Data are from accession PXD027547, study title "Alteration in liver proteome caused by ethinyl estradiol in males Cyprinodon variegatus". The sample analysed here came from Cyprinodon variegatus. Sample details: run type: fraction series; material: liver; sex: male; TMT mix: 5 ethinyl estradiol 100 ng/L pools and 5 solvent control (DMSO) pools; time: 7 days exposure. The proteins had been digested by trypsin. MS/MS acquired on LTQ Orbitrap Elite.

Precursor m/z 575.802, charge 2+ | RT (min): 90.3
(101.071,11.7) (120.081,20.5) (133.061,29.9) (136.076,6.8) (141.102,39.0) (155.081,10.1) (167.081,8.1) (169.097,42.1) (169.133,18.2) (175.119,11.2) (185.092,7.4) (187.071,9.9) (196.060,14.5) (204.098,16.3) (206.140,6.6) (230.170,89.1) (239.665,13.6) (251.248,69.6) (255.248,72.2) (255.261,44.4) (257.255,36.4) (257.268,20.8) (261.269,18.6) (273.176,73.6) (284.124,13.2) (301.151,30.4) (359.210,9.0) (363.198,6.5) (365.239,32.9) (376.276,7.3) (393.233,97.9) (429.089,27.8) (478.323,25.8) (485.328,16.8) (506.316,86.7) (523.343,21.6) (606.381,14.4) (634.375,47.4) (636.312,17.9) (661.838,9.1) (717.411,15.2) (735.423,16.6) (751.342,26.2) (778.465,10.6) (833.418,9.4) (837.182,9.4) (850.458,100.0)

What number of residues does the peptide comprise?
Residues: 8.

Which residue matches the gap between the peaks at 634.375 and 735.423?
A residue mass of 101.048, that of threonine (T), matches the observed gap of 101.048.

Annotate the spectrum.
133.061,y1 +N
204.098,y2 +A
301.151,y3 +P
393.233,b1 +[TMT6plex]-Y
506.316,b2 +I
634.375,b3 +Q
735.423,b4 +T
850.458,b5 +D
187.071,y2-NH3
284.124,y3-NH3
717.411,b4-H2O
833.418,b5-NH3
365.239,a1
478.323,a2
606.381,a3
141.102,int PA-CO
169.097,int PA
101.071,immonium Q
136.076,immonium Y
230.170,cleaved tag

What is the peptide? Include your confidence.
  [TMT6plex]-YIQTDPAN	confident, 99%

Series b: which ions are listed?
b1, b2, b3, b4 and b5.